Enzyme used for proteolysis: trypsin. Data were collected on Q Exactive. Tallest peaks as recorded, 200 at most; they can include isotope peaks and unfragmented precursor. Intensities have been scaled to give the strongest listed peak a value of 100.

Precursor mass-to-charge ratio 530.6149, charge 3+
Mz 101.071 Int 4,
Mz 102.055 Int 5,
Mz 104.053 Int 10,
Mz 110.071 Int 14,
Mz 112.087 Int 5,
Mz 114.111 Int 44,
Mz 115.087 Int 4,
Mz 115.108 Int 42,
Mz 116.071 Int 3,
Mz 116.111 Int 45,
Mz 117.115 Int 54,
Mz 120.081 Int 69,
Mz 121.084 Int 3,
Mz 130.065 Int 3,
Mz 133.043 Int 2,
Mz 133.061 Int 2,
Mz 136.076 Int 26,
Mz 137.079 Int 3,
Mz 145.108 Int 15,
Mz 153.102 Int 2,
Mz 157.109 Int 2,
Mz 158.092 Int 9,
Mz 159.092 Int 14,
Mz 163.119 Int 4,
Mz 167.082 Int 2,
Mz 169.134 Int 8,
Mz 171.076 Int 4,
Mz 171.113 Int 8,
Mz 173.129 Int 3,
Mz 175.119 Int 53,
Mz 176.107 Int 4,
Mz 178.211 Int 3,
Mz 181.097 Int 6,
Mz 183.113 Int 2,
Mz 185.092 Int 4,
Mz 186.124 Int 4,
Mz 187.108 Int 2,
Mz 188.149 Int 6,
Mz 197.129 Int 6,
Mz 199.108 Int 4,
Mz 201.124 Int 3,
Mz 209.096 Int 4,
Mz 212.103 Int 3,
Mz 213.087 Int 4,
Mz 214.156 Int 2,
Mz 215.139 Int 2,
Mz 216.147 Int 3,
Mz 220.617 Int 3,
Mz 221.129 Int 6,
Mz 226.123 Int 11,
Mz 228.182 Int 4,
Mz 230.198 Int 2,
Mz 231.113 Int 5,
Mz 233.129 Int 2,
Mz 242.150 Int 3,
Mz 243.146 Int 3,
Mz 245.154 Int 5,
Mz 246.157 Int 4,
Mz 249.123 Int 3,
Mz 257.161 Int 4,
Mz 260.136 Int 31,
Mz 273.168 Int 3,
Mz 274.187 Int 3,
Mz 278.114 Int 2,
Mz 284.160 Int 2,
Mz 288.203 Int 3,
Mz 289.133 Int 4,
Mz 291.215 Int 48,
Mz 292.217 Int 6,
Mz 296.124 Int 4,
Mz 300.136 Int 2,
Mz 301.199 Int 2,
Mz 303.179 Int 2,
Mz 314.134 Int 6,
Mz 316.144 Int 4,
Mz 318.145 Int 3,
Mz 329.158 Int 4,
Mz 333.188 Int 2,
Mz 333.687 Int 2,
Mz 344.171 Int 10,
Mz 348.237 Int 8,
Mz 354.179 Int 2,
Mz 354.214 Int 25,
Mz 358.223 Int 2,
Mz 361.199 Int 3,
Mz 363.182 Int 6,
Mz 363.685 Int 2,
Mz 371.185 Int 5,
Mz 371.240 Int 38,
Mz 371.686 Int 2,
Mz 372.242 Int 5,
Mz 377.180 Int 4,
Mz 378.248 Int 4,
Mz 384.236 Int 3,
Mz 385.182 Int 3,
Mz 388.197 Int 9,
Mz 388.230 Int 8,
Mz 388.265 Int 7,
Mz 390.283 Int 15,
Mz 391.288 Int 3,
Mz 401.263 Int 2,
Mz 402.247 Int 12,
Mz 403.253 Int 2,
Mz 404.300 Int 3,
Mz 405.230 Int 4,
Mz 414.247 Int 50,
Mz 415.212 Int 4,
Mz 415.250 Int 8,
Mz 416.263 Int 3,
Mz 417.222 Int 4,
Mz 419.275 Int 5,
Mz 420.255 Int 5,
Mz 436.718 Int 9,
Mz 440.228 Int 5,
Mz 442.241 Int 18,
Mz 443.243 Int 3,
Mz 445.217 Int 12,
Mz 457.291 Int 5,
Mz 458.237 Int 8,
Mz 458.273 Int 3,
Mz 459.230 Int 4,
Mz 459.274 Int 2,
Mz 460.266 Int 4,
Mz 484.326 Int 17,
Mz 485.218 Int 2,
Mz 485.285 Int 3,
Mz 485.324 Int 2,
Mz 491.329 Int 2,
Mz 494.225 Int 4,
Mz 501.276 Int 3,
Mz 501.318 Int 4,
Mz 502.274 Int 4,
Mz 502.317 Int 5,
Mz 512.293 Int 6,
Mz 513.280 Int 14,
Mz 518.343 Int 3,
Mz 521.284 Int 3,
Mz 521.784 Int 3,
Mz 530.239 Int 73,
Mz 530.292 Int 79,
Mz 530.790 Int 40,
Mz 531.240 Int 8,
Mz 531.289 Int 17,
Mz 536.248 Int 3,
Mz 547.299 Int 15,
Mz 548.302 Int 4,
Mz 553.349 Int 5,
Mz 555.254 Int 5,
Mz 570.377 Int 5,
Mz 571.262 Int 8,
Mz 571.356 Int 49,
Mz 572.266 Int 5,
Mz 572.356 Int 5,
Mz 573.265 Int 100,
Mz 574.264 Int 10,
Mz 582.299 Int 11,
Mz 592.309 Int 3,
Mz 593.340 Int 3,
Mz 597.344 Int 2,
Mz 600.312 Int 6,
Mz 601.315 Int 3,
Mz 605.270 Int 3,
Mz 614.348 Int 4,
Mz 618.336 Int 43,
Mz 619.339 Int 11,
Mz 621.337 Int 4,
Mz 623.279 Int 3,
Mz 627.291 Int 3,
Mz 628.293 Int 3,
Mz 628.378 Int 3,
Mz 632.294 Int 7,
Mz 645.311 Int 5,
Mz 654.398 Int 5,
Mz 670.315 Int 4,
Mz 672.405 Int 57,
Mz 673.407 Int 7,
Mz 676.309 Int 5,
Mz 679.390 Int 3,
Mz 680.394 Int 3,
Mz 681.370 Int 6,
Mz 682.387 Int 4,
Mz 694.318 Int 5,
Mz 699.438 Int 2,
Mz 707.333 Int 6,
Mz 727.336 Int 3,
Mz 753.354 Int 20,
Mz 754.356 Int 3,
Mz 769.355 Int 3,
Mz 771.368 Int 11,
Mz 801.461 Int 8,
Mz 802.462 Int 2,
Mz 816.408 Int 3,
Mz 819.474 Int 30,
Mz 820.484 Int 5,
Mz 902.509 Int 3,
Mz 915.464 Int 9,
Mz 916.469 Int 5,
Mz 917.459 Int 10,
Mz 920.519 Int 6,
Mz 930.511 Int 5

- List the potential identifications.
  [+144.1021]-DPTDPTFTSLPVR
Estimated confidence: 99%
Other contenders: none

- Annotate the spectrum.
  573.265 -> b4, 120.081 -> imm(F), 672.405 -> y6, 117.115 -> reporter ion, 175.119 -> y1, 571.356 -> y5, 116.111 -> reporter ion, 114.111 -> reporter ion, 115.108 -> reporter ion, 371.240 -> y3, 260.136 -> b1, 819.474 -> y7, 354.214 -> y3-NH3, 753.354 -> b6-H2O, 484.326 -> y4, 145.108 -> intact tag, 771.368 -> b6, 574.264 -> b4 iso1, 158.092 -> y1-NH3, 458.237 -> b3, 801.461 -> y7-H2O, 171.113 -> int. PT-CO, 169.134 -> int. PV-CO, 673.407 -> y6 iso1, 314.134 -> int. PTD, 181.097 -> int. PT-H2O, 221.129 -> int. TF-CO, 197.129 -> int. PV, 920.519 -> y8, 553.349 -> y5-H2O, 820.484 -> y7 iso1, 440.228 -> b3-H2O, 555.254 -> b4-H2O, 231.113 -> int. TF-H2O, 112.087 -> imm(R-NH3), 372.242 -> y3 iso1, 572.356 -> y5 iso1, 654.398 -> y6-H2O, 213.087 -> int. DP, 185.092 -> int. DP-CO, 186.124 -> y3(2+), 670.315 -> b5, 257.161 -> y2-NH3, 199.108 -> int. PT, 296.124 -> int. PTD-H2O, 754.356 -> b6-H2O iso1, 121.084 -> imm(F) iso1, 173.129 -> int. SL-CO, 902.509 -> y8-H2O, 249.123 -> int. TF, 201.124 -> int. SL, 274.187 -> y2, 157.109 -> y1-H2O, 802.462 -> y7-H2O iso1, 183.113 -> int. SL-H2O

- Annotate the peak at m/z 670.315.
  The ion at m/z 670.315 is b5, corresponding to the first 5 residues (DPTDP), charge 1+.

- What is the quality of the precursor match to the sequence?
  We calculate m/z 530.6146, so the error is +0.6 ppm.